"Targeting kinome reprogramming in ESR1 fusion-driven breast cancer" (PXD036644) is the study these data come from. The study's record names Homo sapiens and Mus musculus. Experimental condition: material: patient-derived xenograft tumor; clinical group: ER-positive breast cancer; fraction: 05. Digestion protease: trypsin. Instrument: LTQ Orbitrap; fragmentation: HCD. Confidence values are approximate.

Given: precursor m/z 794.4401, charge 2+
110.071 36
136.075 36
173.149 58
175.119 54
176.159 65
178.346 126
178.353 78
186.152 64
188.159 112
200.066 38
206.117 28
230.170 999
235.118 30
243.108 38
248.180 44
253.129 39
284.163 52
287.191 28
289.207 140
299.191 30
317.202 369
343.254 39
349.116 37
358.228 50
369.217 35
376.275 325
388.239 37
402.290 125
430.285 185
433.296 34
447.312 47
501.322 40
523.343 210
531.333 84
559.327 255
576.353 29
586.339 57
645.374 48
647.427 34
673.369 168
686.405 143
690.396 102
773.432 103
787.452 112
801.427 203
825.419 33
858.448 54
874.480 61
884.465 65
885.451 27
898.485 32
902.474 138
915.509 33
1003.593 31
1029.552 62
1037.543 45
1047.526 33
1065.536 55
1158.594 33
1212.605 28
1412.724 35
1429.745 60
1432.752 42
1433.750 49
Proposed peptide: [TMT6plex]-SLENQTYFK[TMT6plex]
Match confidence: firm
Could also be: none found
Mods: a TMT 6/10/11-plex tag on the N-terminus and a TMT 6/10/11-plex tag on K9 | Chemical formula: C67[13C]8H116N14[15N]2O21 | Theoretical neutral mass: 1586.8710 Da | Explained intensity: 71% | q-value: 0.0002 | Protein: A-kinase anchor protein 9 (AKAP9, Q99996) | Location: 2476-2484
Labelled peaks: 136.075: imm Y | 230.170: whole tag | 243.108: int NQ | 289.207: a1 | 317.202: b1 | 376.275: y1 | 402.290: a2 | 430.285: b2 | 523.343: y2 | 531.333: a3 | 559.327: b3 | 645.374: a4 | 673.369: b4 | 686.405: y3 | 773.432: a5 | 787.452: y4 | 801.427: b5 | 874.480: a6 | 884.465: b6-H2O | 885.451: b6-NH3 | 898.485: y5-NH3 | 902.474: b6 | 915.509: y5 | 1029.552: y6 | 1037.543: a7 | 1047.526: b7-H2O | 1065.536: b7 | 1158.594: y7 | 1212.605: b8